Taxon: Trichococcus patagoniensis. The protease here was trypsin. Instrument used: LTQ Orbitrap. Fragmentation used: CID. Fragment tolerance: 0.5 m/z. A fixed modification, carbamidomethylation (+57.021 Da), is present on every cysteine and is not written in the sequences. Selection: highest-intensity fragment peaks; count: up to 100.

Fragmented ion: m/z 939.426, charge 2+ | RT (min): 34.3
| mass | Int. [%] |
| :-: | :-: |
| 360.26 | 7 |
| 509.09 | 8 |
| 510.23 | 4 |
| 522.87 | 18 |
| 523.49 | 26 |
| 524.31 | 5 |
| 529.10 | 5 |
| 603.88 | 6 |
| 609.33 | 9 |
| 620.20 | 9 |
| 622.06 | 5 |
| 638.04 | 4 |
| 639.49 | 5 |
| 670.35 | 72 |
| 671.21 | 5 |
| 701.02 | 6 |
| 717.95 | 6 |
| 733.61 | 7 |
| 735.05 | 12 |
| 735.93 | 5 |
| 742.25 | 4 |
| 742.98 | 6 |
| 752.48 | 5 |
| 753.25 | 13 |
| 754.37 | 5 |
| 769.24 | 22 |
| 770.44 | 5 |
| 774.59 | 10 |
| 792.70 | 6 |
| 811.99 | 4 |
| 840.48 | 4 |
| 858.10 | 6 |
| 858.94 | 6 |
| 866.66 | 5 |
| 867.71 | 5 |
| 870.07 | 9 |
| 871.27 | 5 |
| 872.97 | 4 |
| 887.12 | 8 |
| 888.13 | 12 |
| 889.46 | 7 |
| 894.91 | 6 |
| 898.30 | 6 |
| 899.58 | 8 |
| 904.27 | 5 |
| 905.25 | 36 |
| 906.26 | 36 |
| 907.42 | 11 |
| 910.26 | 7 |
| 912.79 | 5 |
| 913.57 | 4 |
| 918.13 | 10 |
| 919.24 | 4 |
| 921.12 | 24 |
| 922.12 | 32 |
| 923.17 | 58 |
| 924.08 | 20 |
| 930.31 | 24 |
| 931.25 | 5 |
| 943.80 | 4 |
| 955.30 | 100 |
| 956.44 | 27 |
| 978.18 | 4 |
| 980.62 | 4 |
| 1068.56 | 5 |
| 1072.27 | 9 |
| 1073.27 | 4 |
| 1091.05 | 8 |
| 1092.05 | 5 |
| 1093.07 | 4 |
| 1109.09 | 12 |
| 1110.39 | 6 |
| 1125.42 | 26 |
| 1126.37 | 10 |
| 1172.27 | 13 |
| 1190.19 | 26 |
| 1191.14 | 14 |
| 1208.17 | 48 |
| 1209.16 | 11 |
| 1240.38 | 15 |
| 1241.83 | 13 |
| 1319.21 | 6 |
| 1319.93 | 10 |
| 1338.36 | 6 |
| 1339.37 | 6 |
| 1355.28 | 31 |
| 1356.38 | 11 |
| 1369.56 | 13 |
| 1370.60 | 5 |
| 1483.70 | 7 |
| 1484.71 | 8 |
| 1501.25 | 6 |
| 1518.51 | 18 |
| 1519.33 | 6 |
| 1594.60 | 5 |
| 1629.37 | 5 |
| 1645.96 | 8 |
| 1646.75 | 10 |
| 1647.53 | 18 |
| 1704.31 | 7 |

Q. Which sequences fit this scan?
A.
* GSSYNEDGIGEVFYQGR - almost certain

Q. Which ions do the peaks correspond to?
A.
509.09  b5
522.87  y4
620.20  b6-18
638.04  b6
670.35  y5
671.21  y5 13C
735.05  b7-18
735.93  b7-18 13C
742.25  y13^2+
753.25  b7
754.37  b7 13C
769.24  y6
770.44  y6 13C
898.30  y7
905.25  b9-18
906.26  b9-17
907.42  b9-17 13C
923.17  b9
924.08  b9 13C
930.31  precursor-18^2+
955.30  y8
956.44  y8 13C
1068.56  y9
1109.09  b11
1125.42  y10
1126.37  y10 13C
1208.17  b12
1209.16  b12 13C
1240.38  y11
1338.36  b13-17
1339.37  b13-17 13C
1355.28  b13
1356.38  b13 13C
1369.56  y12
1370.60  y12 13C
1483.70  y13
1484.71  y13 13C
1518.51  b14
1519.33  b14 13C
1646.75  y14 or b15

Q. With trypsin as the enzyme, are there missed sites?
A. Count: 0.